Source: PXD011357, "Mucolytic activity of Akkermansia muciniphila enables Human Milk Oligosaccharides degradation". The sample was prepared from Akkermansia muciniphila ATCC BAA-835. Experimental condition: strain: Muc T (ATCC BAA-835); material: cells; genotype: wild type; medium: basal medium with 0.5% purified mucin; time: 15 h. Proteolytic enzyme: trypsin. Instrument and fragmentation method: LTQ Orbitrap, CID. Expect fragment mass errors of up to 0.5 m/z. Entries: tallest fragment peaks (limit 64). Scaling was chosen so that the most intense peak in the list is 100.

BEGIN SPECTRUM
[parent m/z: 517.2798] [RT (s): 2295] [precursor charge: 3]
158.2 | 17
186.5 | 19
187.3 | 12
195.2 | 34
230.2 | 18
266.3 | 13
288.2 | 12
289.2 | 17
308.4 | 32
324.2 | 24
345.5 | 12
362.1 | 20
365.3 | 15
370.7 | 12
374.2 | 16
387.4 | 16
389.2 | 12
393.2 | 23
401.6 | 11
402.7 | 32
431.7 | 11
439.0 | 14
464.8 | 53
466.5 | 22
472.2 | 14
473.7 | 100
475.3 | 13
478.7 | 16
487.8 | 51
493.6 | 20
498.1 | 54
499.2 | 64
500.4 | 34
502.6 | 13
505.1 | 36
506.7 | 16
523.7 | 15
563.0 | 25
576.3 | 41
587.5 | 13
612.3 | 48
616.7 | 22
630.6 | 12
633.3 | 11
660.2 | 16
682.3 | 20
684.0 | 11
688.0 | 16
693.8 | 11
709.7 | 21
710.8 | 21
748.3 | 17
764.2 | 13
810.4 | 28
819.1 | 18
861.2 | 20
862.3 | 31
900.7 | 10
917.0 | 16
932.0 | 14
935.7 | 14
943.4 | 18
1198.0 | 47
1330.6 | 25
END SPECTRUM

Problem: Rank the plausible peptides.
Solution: IKDYLDILANESR, 98%

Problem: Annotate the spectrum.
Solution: 487.8 b8^2 | 576.3 y5 | 505.1 y4 | 748.3 b6 | 523.7 b9^2 | 345.5 y6^2 | 431.7 b7^2 | 401.6 y7^2 | 633.3 b5

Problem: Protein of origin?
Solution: DNA topoisomerase (ATP-hydrolyzing) (Amuc_1286, B2URM6), residues 471 to 483.

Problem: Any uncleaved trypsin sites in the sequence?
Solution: Yes; the enzyme missed 1, after K2.

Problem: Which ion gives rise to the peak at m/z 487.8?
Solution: That's b8^2 at m/z 487.8, in other words the first 8 residues (IKDYLDIL), charge 2+.